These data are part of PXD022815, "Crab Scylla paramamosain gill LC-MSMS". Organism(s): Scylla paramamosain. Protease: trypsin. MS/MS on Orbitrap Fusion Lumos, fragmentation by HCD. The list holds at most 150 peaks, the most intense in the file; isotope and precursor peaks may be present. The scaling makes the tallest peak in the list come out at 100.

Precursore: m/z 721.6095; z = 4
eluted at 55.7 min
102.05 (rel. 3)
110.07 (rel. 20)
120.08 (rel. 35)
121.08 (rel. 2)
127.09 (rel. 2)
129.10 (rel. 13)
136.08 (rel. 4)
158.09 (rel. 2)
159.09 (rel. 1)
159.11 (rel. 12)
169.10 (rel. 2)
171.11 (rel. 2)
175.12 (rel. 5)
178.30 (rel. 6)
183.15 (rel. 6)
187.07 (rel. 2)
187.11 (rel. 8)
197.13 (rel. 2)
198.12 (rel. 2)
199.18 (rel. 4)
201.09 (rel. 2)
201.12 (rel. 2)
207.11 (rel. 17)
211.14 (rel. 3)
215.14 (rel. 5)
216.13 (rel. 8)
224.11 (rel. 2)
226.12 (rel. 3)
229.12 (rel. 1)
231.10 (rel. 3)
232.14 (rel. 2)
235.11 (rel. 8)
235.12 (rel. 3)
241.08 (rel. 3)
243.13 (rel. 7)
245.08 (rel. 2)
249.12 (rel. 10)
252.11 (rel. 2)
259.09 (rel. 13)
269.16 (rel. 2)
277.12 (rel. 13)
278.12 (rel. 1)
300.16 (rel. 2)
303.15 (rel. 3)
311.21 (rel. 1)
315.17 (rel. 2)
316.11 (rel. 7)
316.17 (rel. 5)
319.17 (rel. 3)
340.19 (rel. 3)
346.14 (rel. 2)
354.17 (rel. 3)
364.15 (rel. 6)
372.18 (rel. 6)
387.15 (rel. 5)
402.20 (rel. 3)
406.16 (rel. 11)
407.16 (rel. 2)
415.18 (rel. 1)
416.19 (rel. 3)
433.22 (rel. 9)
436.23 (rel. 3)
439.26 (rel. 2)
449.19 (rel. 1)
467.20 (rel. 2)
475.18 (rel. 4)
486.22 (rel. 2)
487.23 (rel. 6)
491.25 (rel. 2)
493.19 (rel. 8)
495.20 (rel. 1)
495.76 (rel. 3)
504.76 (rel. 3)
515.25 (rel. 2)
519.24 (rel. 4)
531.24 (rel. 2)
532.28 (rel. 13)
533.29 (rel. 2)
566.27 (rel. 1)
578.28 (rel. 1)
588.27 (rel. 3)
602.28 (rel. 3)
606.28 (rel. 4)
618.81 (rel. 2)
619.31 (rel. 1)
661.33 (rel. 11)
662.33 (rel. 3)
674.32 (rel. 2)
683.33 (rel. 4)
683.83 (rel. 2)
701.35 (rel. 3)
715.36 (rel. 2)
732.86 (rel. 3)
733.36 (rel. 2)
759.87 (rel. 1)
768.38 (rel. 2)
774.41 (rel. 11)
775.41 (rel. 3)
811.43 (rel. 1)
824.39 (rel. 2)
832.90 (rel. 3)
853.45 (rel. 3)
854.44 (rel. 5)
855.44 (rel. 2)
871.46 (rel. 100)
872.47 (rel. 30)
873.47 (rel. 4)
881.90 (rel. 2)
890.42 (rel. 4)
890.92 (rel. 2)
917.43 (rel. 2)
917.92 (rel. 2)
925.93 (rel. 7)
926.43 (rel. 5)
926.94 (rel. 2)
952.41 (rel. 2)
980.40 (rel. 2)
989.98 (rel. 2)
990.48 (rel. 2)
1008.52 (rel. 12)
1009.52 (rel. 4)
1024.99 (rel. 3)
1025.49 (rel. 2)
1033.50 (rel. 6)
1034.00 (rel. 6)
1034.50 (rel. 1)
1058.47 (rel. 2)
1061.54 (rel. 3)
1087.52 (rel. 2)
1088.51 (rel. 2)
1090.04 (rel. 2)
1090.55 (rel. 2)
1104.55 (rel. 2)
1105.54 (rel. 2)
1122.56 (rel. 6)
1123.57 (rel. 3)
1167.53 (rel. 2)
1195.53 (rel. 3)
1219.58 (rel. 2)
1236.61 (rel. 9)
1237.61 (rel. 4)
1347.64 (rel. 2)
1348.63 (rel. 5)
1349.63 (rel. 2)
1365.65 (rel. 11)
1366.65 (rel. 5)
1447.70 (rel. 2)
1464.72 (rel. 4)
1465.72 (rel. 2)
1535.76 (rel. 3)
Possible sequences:
* VSFEELISKADEAVENNHPLEVNSGR (99%)
Theoretical neutral mass: 2882.4046 Da
Matched intensity: 87%
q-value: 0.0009
Observed mass: 2882.409 Da
Order not fixed by the main ion series: V1-S2, F3-L6
Fragment matches:
y8	871.46
imm F	120.08
y8 13C	872.47
imm H	110.07
internal SF-CO	207.11
y5	532.28
internal FE	277.12
internal EE	259.09
a2	159.11
y9	1008.52
internal FEE	406.16
y6	661.33
y12	1365.65
y7	774.41
internal FE-CO	249.12
y4	433.22
y11	1236.61
b2	187.11
internal SK	216.13
internal SF	235.11
internal SFEE	493.19
internal ADE	316.11
internal EL	243.13
y17++	925.93
y19++	1033.50
y10	1122.56
internal EEL	372.18
internal SFE	364.15
internal PL-CO	183.15
y19++ 13C	1034.00
y12 13C	1366.65
y1	175.12
internal EL-CO	215.14
y17++ 13C	926.43
y8-NH3	854.44
y12-NH3	1348.63
b3-H2O	316.17
internal ADEA	387.15
y13	1464.72
y8 13C2	873.47
y9 13C	1009.52
internal FEEL	519.24
y16++	890.42
y11 13C	1237.61
y12++	683.33
internal SKAD	402.20
internal EE-H2O	241.08
internal PLE	340.19
y9++	504.76
y8++	436.23
internal PL	211.14
y15++	832.90
y3	319.17
y19-NH3++	1024.99
b13-H2O++	701.35
internal EEL-H2O	354.17
y13++	732.86
y10 13C	1123.57
internal HP	235.12
y9-H2O++	495.76
y6 13C	662.33
internal EE-CO	231.10
y14	1535.76
y4-NH3	416.19
imm E	102.05
y8-H2O	853.45
y7 13C	775.41
y14++	768.38
y11-NH3	1219.58
internal IS	201.12
y16++ 13C	890.92
internal AD	187.07
internal DE	245.08
y13 13C	1465.72
y15-NH3++	824.39
y18++	989.98
internal SFE-H2O	346.14
y17-NH3++	917.43
y5 13C	533.29
y11++	618.81
y1-NH3	158.09
imm F 13C	121.08
y2	232.14
y16-NH3++	881.90
internal PLEV	439.26
y12-H2O	1347.64
y19-NH3++ 13C	1025.49
internal EA	201.09
y17++ 13C2	926.94
y13-NH3	1447.70
y20++ 13C	1090.55
internal SK-H2O	198.12
y12-H2O++	674.32
y17-NH3++ 13C	917.92
y12++ 13C	683.83
y10-NH3	1105.54
y13++ 13C	733.36
b2-H2O	169.10
y18++ 13C	990.48
y12-NH3 13C	1349.63
internal FEE 13C	407.16
y20++	1090.04
internal KAD	315.17
internal EAV	300.16
internal AV	171.11
y8-NH3 13C	855.44
internal NH	252.11
internal NH-CO	224.11
y10-H2O	1104.55
internal DEAV	415.18
y19++ 13C2	1034.50
internal FE 13C	278.12
y11++ 13C	619.31
internal VE	229.12
y14-NH3++	759.87
internal ENNH	495.20